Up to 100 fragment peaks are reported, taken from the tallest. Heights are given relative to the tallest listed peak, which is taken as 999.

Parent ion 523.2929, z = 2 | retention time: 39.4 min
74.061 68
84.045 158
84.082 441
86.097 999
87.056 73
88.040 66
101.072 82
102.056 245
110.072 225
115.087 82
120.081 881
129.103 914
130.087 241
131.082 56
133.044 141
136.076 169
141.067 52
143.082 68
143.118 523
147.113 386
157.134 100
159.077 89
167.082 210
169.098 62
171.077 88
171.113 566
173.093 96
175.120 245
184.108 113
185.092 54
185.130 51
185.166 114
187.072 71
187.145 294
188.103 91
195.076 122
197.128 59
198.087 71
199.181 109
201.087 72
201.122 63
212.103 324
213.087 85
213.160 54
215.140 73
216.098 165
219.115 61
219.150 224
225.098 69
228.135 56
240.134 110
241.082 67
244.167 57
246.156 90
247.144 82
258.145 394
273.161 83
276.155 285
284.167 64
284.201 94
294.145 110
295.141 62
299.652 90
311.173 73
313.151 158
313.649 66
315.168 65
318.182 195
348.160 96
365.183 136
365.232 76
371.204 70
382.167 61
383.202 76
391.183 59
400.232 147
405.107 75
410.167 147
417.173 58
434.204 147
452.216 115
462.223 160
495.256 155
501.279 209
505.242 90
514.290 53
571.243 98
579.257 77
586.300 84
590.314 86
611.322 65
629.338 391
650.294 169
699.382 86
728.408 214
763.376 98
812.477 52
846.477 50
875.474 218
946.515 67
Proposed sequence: VAFVQTPQR (0.99)
Mods: none
Monoisotopic mass: 1044.5716 Da
Error: -0.4 ppm
Matched intensity: 27%
Cleavages seen: 7 of 8
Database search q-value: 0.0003
Neutral mass: 1044.571 Da
Assignments:
mz,ion
74.061,imm T
84.045,imm Q-NH3
101.072,imm Q
120.081,imm F
143.118,a2
171.113,b2
175.120,y1
318.182,b3
383.202,y3-NH3
400.232,y3
501.279,y4
514.290,precursor-H2O++
611.322,y5-H2O
629.338,y5
728.408,y6
875.474,y7
946.515,y8

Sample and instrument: organism=Ectocarpus siliculosus. Sample conditions: strain: Ec32; material: histones from isolated nuclei; extract: acid-extracted histones, SDS-PAGE gel band, protease digest. Protein digestion was performed with trypsin. The instrument in this experiment was Q Exactive HF-X; ions were fragmented by HCD.